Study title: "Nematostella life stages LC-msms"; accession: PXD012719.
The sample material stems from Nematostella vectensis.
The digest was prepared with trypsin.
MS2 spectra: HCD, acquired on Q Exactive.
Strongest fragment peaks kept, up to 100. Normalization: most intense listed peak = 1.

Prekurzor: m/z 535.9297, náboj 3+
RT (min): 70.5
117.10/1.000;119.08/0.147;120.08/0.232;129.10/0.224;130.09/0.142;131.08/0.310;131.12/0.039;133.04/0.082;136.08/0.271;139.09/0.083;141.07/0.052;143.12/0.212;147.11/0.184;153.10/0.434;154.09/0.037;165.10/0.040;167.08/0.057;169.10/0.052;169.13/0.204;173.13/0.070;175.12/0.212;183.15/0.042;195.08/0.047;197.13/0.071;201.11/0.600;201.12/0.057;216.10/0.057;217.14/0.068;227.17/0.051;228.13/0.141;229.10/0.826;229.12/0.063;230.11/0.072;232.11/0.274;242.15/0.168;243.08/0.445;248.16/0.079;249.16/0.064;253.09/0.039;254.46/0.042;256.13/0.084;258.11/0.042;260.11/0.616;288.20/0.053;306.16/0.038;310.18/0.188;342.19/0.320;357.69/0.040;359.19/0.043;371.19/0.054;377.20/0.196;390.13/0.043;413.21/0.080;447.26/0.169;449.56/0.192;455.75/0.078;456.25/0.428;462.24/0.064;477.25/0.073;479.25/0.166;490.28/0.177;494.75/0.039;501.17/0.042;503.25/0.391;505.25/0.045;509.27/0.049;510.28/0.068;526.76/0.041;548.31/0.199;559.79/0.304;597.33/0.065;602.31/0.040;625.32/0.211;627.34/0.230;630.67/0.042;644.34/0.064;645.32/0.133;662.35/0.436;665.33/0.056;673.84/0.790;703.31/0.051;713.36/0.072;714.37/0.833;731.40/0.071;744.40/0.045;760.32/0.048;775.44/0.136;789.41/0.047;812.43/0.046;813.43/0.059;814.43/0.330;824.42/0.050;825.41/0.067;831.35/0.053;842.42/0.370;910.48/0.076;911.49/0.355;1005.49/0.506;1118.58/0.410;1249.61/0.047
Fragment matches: 175.12 (y_1), 306.16 (y_2), 377.20 (y_3), 490.28 (y_4), 627.34 (y_5), 714.37 (y_6), 357.69 (y_6 2+), 842.42 (y_7), 1005.49 (y_8), 503.25 (y_8 2+), 1118.58 (y_9), 559.79 (y_9 2+), 1249.61 (y_10), 625.32 (y_10 2+), 673.84 (y_11 2+), 449.56 (y_11 3+), 260.11 (b_2), 824.42 (y_7-H2O), 825.41 (y_7-NH3), 413.21 (y_7-NH3 2+), 665.33 (y_11-NH3 2+), 232.11 (a_2), 342.19 (internal PML), 505.25 (internal PMLY), 133.04 (immonium C(cam)), 136.08 (immonium Y)
Sequence: VC[Carbamidomethyl]PMLYQSHIAMR [confident, 99%]
Elemental formula: C69H112N20O18S3
Monoisotopic mass: 1604.7626 Da
Matched intensity: 39%
From protein: Uncharacterized protein (NEMVEDRAFT_v1g247592, A7SV43)
Order not shown by the fragments: V1-C2